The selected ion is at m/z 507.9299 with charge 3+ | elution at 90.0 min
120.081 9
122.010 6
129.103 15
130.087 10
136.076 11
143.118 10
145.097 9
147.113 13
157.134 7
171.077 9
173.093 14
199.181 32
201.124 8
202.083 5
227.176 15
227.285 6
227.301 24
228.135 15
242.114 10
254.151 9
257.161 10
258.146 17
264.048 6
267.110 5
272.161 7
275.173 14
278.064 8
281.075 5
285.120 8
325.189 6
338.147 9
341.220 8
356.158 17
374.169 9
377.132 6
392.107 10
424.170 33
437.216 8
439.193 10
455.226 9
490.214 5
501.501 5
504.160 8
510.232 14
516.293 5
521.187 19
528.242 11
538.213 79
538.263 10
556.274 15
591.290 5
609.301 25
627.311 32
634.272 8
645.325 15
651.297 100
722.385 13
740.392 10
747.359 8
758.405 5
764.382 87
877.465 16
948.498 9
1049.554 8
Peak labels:
mz,ion
129.10,y(1)-H2O
130.09,y(1)-NH3
145.10,internal TA-CO
147.11,y(1)
173.09,internal TA
199.18,internal IL-CO
201.12,internal VT
202.08,b(3)
227.18,internal IL
228.14,internal IN
254.15,internal TAV-H2O
257.16,y(2)-H2O
258.15,y(2)-NH3
264.05,internal NC[Methylthio]
272.16,internal TAV
275.17,y(2)
278.06,internal C[Methylthio]Q
285.12,b(4)-H2O
341.22,internal LIN
356.16,b(5)-H2O
374.17,b(5)
377.13,internal INC[Methylthio]
392.11,internal NC[Methylthio]Q
424.17,y(3)
455.23,b(6)-H2O
490.21,internal LINC[Methylthio]
521.19,y(4)-NH3
538.21,y(4)
556.27,b(7)-H2O
627.31,b(8)-H2O
634.27,y(5)-NH3
645.33,b(8)
651.30,y(5)
740.39,b(9)-H2O
747.36,y(6)-NH3
758.41,b(9)
764.38,y(6)
877.47,y(7)
948.50,y(8)
1049.55,y(9)
Peptide: GGSTAVTAILINC[Methylthio]QK (confidence 99%)
Modified residues: methylthio (MMTS) blocking on C13 | Formula: C63H112N18O21S2 | Monoisotopic mass: 1520.7691 Da | Intensity explained: 76% | Measured neutral mass: 1520.768 Da

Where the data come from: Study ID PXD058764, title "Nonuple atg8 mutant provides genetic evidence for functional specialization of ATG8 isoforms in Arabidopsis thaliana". Species: Arabidopsis thaliana. Conditions of this sample: strain: Col-0; material: seedlings, 7-day-old; extract: streptavidin pull-down of biotinylated proteins, on-bead trypsin digest. The sample was digested using trypsin. Peptides were fragmented with HCD and the spectra were recorded on Orbitrap Exploris 480.